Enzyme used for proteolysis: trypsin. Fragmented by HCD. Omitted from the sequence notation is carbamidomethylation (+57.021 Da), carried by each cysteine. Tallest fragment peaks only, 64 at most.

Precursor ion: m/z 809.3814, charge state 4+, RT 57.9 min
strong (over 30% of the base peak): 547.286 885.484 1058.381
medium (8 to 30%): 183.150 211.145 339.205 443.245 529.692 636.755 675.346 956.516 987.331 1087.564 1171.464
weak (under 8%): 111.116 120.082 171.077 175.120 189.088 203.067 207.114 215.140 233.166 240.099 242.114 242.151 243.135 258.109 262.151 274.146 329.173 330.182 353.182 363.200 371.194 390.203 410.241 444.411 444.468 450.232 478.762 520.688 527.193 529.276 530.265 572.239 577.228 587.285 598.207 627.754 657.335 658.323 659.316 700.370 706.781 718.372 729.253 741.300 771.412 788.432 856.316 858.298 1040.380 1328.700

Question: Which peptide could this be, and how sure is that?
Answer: SDEEHMEEAITSASFLEQIMAPLQPSTSR
Match probability: 99%

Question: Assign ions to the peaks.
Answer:
mz,ion
175.120,y1
262.151,y2
363.200,y3
450.232,y4
547.286,y5
274.146,y5++
675.346,y6
788.432,y7
885.484,y8
443.245,y8++
956.516,y9
478.762,y9++
1087.564,y10
1328.700,y12
203.067,b2
598.207,b5
729.253,b6
858.298,b7
987.331,b8
1058.381,b9
529.692,b9++
1171.464,b10
636.755,b11++
529.276,y5-H2O
530.265,y5-NH3
657.335,y6-H2O
658.323,y6-NH3
329.173,y6-H2O++
771.412,y7-NH3
1040.380,b9-H2O
520.688,b9-H2O++
577.228,b10-H2O++
627.754,b11-H2O++
706.781,b13-H2O++
171.077,internal TS-H2O
183.150,internal PL-CO
189.088,internal TS
211.145,internal PL
215.140,internal IT
240.099,internal EQ-H2O
242.151,internal QI
243.135,internal LE
258.109,internal EQ
339.205,internal PLQ
353.182,internal LEQ-H2O
371.194,internal LEQ
390.203,internal FLE
410.241,internal APLQ
527.193,internal EEHM
120.082,imm. F

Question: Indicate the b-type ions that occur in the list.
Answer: b2, b5, b6, b7, b8, b9, b10 and b11.